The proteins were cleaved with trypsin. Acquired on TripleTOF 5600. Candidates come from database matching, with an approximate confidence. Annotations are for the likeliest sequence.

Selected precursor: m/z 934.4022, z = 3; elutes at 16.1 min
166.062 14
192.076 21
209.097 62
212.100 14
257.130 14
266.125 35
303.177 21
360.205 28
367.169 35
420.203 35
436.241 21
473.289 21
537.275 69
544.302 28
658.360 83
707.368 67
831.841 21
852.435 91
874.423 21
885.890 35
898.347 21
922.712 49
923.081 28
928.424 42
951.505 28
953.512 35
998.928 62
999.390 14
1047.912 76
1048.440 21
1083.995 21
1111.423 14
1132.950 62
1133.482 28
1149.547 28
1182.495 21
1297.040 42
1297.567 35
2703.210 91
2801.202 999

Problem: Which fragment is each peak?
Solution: b3 at 266.125, y3 at 303.177, y4 at 360.205, b4 at 367.169, b5-H2O at 420.203, y5 at 473.289, b6 at 537.275, y7 at 658.360, y16-H2O++ at 831.841, y9 at 852.435, y17++ at 898.347, y10 at 951.505, y20-H3PO4++ at 998.928, y19++ at 999.390, y20++ at 1047.912, y22-H3PO4++ at 1083.995, y22++ at 1132.950, y23++ at 1182.495, y26++ at 1297.040

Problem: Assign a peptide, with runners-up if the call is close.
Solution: AHGTAVGLPSDDDM[Oxidation]GNS[Phospho]EVGHNALGAGR, probability 90%; or AHGTAVGLPS[Phospho]DDDM[Oxidation]GNSEVGHNALGAGR, probability 10%
Positional isomers that this scan does not fully resolve.

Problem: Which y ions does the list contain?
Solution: y3, y4, y5, y7, y9, y10, y17, y19, y20, y22, y23 and y26.

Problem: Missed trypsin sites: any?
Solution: None present.

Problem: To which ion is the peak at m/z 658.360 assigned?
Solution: The peak at m/z 658.360 is assigned to y7, which represents the last 7 residues (NALGAGR), charge 1+.